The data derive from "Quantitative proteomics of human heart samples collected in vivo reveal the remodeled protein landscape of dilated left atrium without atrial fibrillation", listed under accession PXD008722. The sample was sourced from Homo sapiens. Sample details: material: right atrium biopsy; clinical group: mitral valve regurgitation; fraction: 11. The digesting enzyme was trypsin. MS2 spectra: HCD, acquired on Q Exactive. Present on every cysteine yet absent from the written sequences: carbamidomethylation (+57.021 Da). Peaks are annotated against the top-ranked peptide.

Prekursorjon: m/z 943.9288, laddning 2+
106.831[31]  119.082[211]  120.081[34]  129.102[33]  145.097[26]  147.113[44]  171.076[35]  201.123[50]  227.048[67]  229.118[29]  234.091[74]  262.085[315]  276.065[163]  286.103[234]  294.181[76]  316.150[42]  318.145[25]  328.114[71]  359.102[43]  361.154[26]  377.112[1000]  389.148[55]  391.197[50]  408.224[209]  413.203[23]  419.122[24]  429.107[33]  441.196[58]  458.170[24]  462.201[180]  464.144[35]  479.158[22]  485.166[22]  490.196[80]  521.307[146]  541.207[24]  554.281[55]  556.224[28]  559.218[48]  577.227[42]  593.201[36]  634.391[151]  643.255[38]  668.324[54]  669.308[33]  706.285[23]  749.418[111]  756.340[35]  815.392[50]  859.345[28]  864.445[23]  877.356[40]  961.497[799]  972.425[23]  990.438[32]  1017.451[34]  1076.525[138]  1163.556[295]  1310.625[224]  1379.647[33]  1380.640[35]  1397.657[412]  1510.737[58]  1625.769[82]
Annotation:
120.081	imm. F
129.102	y1-H2O
147.113	y1
201.123	internal IS
229.118	internal DI
234.091	a2
262.085	b2
276.065	internal CD
294.181	y2
316.150	internal DIS
328.114	internal DPD
359.102	b3-H2O
377.112	b3
389.148	internal CDI
391.197	y3-NH3
408.224	y3
441.196	internal PDDL
462.201	a4
490.196	b4
521.307	y4
554.281	internal PDDLL
559.218	b5-H2O
577.227	b5
634.391	y5
668.324	internal PDDLLN
706.285	b6-H2O
749.418	y6
864.445	y7
961.497	y8
1076.525	y9
1163.556	y10
1310.625	y11
1379.647	y12-H2O
1380.640	y12-NH3
1397.657	y12
1510.737	y13
1625.769	y14
Ranking:
#1 TCDISFSDPDDLLNFK: confident, 99%
PTMs: only the fixed ones | Precursor mass error: +1.4 ppm | Intensity explained: 81% | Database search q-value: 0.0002 | Protein's organism: Homo sapiens | Measured neutral mass: 1885.843 Da